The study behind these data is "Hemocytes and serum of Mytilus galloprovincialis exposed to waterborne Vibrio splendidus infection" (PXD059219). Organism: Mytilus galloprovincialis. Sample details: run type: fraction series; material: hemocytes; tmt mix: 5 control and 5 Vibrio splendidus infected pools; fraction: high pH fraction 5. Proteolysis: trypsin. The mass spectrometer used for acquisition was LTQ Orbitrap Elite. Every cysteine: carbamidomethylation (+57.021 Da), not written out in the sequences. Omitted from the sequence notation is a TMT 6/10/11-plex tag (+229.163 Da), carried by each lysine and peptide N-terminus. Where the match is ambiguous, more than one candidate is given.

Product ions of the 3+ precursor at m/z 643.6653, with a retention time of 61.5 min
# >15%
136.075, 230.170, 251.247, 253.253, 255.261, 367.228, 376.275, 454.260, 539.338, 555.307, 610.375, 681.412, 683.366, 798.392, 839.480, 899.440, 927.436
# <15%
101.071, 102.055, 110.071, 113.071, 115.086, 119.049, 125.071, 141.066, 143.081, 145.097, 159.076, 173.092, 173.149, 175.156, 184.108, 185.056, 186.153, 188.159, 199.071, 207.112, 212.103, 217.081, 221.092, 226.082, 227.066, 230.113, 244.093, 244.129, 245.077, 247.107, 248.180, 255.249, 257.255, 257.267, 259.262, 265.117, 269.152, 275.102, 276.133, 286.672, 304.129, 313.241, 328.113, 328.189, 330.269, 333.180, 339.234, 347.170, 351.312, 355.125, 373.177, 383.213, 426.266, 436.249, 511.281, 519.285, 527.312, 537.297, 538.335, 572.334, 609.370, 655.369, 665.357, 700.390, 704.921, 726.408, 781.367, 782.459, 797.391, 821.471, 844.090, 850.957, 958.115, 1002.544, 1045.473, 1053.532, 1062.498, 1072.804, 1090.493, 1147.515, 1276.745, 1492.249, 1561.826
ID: HSTQDEYGTAAYK
Assignment confidence: 99%
Formula: C79[13C]8H131N19[15N]2O28
Calculated mass: 1927.9682 Da
Explained intensity: 73%
Backbone bonds with an ion: 12 of 12
Taxon: Mytilus galloprovincialis
Annotated peaks:
376.28 y1+ +K
539.34 y2+ +Y
610.38 y3+ +A
681.41 y4+ +A
782.46 y5+ +T
839.48 y6+ +G
1002.54 y7+ +Y
367.23 b1+ +H
454.26 b2+ +S
555.31 b3+ +T
683.37 b4+ +Q
798.39 b5+ +D
927.44 b6+ +E
1090.49 b7+ +Y
1147.52 b8+ +G
821.47 y6-H2O+
436.25 b2-H2O+
537.30 b3-H2O+
269.15 b3-H2O++
665.36 b4-H2O+
333.18 b4-H2O++
781.37 b5-NH3+
339.23 a1+
426.27 a2+
527.31 a3+
655.37 a4+
899.44 a6+
1062.50 a7+
115.09 int(AA-CO)
141.07 int(GT-H2O)
143.08 int(AA)
145.10 int(TA-CO)
159.08 int(GT)
173.09 int(TA)
212.10 int(TQ-H2O)
217.08 int(DE-CO)
221.09 int(YG)
227.07 int(DE-H2O)
230.11 int(TQ)
244.09 int(QD)
244.13 int(TAA)
245.08 int(DE)
101.07 Imm-Q
102.06 Imm-E
110.07 Imm-H
136.08 Imm-Y
230.17 cleaved tag